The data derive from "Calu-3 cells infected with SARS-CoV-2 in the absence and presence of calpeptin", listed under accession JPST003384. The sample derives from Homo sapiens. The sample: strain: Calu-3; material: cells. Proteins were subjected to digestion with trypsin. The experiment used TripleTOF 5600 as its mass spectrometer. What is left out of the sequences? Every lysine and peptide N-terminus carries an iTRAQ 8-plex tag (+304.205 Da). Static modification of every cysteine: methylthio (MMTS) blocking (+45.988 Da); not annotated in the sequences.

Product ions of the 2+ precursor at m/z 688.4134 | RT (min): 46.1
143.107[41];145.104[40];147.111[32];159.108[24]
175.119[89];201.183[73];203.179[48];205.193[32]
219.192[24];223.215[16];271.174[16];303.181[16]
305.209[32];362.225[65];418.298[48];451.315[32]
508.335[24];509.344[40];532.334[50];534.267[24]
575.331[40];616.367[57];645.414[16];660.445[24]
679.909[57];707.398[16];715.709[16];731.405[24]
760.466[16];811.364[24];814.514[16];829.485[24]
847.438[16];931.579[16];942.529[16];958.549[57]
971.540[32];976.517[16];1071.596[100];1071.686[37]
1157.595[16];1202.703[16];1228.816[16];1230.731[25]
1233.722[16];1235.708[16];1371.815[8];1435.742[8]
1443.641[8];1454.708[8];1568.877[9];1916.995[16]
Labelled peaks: 175.119 [y1], 303.181 [y2], 616.367 [y5], 731.405 [y6], 958.549 [y8], 418.298 [b1], 532.334 [b2], 645.414 [b3], 760.466 [b4], 829.485 [b5-H2O], 679.909 [precursor-NH3 2+]
Peptide: LNIDSIIQR
Posterior probability: 0.99
Molecular formula: C53[13C]7H106N17[15N]O18
Calculated mass: 1374.8138 Da
Error: -1.1 ppm
Explained intensity: 29%
Bonds covered: 6 of 8
Source protein: Serine/threonine-protein phosphatase PP1-gamma catalytic subunit (PPP1CC, P36873)
Location: 7-15
Organism: Homo sapiens
Order not fixed by the main ion series: S5-I7